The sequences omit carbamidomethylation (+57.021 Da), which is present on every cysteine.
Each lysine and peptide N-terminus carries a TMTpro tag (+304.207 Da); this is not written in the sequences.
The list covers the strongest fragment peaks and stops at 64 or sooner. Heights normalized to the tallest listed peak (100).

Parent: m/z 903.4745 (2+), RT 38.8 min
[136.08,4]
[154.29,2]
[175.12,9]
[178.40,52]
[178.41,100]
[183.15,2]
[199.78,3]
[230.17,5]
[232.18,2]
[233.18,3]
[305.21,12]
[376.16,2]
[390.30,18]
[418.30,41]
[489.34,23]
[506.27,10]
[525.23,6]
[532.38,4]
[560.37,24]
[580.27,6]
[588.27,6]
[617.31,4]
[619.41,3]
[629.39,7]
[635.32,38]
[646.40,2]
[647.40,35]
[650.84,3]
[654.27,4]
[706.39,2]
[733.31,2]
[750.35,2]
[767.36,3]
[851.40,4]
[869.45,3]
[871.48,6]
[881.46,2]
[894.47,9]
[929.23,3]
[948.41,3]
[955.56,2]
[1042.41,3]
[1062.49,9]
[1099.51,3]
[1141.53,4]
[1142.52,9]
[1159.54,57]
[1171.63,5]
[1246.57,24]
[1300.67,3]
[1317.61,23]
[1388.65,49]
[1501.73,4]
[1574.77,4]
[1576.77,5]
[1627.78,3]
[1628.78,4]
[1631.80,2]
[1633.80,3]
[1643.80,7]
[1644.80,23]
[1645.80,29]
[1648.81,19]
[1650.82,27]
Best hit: IAASPPNTDELMSR - high
Error: +1.7 ppm; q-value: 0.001; Species: Homo sapiens; Observed mass: 1804.934 Da
Matched peaks: 175.12 y_1 | 506.27 y_4 | 635.32 y_5 | 750.35 y_6 | 851.40 y_7 | 1062.49 y_9 | 1159.54 y_10 | 580.27 y_10(2+) | 1246.57 y_11 | 1317.61 y_12 | 1388.65 y_13 | 418.30 b_1 | 489.34 b_2 | 560.37 b_3 | 647.40 b_4 | 955.56 b_7 | 1171.63 b_9 | 1300.67 b_10 | 376.16 y_3-17 | 617.31 y_5-18 | 733.31 y_6-17 | 948.41 y_8-17 | 1141.53 y_10-18 | 1142.52 y_10-17 | 629.39 b_4-18 | 390.30 a_1 | 532.38 a_3 | 619.41 a_4 | 894.47 prec-18(2+) | 525.23 internal-PPNTD | 654.27 internal-PPNTDE | 305.21 intact tag

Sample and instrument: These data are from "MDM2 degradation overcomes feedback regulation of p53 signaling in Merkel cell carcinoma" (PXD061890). The sample analysed here came from Homo sapiens. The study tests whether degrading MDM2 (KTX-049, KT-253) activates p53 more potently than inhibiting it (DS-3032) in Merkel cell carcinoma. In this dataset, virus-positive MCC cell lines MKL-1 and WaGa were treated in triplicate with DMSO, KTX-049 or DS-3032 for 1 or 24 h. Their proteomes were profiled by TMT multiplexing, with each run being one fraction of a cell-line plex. Enzymatic digestion was performed using trypsin. Instrument used: Orbitrap Fusion Lumos. Fragmentation used: HCD.